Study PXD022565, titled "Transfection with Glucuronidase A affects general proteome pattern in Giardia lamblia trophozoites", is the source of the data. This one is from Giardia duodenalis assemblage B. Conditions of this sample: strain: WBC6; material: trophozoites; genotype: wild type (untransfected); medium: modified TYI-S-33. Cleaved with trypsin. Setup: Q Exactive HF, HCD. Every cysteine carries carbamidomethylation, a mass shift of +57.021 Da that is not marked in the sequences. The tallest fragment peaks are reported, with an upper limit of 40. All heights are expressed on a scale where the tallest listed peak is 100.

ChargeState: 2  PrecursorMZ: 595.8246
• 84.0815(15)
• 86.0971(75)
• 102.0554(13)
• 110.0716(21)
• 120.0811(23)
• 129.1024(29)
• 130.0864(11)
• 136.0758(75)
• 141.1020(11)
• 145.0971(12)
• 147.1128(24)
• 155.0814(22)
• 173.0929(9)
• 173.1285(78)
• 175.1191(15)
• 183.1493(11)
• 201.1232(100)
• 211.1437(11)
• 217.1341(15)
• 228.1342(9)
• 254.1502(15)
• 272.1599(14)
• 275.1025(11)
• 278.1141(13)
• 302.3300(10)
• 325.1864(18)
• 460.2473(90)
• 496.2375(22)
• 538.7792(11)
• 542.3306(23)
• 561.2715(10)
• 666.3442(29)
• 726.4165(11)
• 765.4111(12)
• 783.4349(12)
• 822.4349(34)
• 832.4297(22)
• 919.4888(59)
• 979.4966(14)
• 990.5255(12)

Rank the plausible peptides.
SLAPGVAVYGEK
Match confidence: 0.99
Also possible: none

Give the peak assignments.
immonium K-NH3 at 84.0815 | immonium L/I at 86.0971 | immonium E at 102.0554 | y1-H2O at 129.1024 | y1-NH3 at 130.0864 | immonium Y at 136.0758 | y1 at 147.1128 | int PG at 155.0814 | a2 at 173.1285 | b2 at 201.1232 | int GVA at 228.1342 | b3-H2O at 254.1502 | b3 at 272.1599 | int APGV at 325.1864 | y9²⁺ at 460.2473 | y4 at 496.2375 | y6 at 666.3442 | y7 at 765.4111 | y8 at 822.4349 | y9 at 919.4888 | y10 at 990.5255